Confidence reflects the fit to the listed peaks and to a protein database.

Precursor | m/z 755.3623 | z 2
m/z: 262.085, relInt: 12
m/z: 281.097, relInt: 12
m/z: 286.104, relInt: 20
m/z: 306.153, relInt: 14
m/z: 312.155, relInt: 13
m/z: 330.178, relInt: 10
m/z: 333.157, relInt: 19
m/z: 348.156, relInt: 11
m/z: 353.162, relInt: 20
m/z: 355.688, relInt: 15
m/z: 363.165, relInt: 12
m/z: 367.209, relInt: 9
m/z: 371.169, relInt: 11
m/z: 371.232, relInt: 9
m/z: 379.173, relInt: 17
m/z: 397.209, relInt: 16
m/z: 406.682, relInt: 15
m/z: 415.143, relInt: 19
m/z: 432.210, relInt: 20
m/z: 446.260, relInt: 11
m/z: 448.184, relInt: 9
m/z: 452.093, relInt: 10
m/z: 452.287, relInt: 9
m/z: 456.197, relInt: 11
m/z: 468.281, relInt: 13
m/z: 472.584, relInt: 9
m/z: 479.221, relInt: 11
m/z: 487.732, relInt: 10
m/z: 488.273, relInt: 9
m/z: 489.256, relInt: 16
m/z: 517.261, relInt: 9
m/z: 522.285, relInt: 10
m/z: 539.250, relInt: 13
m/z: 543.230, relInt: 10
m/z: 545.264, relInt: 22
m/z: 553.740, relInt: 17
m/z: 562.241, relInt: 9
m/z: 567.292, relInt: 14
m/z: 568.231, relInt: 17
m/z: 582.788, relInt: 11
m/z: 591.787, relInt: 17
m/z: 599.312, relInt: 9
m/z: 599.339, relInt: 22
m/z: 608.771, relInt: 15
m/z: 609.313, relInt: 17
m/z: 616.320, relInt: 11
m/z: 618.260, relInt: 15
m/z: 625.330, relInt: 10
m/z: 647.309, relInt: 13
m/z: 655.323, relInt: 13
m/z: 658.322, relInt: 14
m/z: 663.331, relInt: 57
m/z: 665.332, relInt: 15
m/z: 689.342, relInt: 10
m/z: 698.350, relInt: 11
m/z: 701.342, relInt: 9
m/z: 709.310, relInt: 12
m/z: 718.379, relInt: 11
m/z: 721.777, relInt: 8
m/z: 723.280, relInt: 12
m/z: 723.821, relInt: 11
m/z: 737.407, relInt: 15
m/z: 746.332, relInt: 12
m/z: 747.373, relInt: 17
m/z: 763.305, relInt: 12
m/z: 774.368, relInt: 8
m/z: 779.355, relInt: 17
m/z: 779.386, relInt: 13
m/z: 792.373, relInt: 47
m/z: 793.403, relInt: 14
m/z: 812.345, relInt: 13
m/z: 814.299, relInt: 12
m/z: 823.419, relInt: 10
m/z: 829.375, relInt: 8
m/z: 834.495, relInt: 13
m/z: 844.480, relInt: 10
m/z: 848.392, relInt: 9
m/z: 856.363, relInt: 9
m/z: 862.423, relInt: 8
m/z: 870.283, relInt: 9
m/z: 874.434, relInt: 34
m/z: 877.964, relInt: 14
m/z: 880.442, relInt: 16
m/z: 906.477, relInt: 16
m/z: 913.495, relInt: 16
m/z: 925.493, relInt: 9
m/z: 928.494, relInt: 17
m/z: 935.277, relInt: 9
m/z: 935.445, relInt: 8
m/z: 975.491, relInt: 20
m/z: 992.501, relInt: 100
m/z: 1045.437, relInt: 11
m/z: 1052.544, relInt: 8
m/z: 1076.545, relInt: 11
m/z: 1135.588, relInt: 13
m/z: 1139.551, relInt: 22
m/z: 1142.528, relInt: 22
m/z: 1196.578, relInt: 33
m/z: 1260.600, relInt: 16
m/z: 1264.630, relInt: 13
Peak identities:
- y5, 663.331
- y6 +E, 792.373
- y8 +SL, 992.501
- y9 +F, 1139.551
- y10 +G, 1196.578
- y12²⁺ +AQ, 698.350
- b4, 371.169
- y6-H2O, 774.368
- y8-CH4SO, 928.494
- y12-H2O²⁺, 689.342
- b4-H2O, 353.162
- b8-H2O, 829.375
- int(QGF), 333.157
Best candidate: NAQGFSLEPIM[Oxidation]MR
Probability: 60%
Other contenders: NAQGFSLEPIMM[Oxidation]R 40%
These differ only in where the modification sits.
Protein match: Eukaryotic translation initiation factor 3 subunit A (tif32, O74760) | Position in protein: 42-54 | Protein's organism: Schizosaccharomyces pombe | Measured neutral mass: 1508.710 Da

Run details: The sample was sourced from Schizosaccharomyces pombe 927. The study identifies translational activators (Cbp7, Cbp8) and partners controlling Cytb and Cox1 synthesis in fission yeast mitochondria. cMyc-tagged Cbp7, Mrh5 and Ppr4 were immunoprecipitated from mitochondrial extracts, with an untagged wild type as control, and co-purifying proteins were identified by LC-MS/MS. The peptides come from proteins digested with trypsin. Instrument = timsTOF Pro.